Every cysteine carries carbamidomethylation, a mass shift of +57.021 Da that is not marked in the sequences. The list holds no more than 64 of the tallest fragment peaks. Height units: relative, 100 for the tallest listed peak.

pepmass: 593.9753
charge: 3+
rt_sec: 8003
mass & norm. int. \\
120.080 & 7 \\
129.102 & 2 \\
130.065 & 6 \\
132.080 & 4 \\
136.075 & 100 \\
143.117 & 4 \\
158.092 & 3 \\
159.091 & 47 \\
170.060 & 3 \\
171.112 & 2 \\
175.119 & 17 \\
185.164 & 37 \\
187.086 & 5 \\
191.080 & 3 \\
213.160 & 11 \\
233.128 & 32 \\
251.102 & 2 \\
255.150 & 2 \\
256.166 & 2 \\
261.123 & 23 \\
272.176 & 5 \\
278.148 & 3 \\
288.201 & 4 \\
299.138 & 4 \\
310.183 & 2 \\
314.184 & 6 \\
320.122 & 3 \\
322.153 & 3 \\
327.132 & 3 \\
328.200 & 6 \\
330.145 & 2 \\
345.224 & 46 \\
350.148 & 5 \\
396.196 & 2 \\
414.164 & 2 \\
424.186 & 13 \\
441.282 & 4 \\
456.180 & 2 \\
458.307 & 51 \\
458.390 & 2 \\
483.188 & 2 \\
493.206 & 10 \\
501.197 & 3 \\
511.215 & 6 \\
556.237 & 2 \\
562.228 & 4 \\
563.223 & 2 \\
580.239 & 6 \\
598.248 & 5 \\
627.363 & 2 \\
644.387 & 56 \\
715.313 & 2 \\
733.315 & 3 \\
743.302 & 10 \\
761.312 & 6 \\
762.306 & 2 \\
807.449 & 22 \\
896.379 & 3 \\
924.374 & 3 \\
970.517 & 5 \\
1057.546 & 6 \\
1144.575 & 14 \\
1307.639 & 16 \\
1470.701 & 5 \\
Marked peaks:
mz,ion
175.12,y1 +R
288.20,y2 +I
345.22,y3 +G
458.31,y4 +I
644.39,y5 +W
807.45,y6 +Y
970.52,y7 +Y
1057.55,y8 +S
1144.58,y9 +S
1307.64,y10 +Y
1470.70,y11 +Y
213.16,b2 +VL
158.09,y1-NH3
328.20,y3-NH3
441.28,y4-NH3
627.36,y5-NH3
314.18,y5-NH3^2
185.16,a2
143.12,IG-CO internal
171.11,IG internal
233.13,PY-CO internal
251.10,YS internal
261.12,PY internal
299.14,YY-CO internal
322.15,YW-CO internal
327.13,YY internal
350.15,YW internal
414.16,YYS internal
424.19,PYY internal
501.20,YYSS internal
511.22,PYYS internal
598.25,PYYSS internal
761.31,PYYSSY internal
136.08,Y immonium
159.09,W immonium
Leading candidate: VLPYYSSYYWIGIR
Confidence in the match: 0.99
PTMs: none
Chemical formula: C89H122N18O21
Calculated mass: 1778.9032 Da
Mass error: +0.5 ppm
Intensity explained: 85%
Observed mass: 1778.904 Da
Order not fixed by the main ion series: V1-L2

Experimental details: Organism(s): Homo sapiens. Conditions of this sample: material: L-PRF conditioned medium; extract: conditioned medium, 3 kDa ultrafiltration. Proteins were digested with trypsin. Instrument used: LTQ Orbitrap Elite. Fragmentation used: HCD.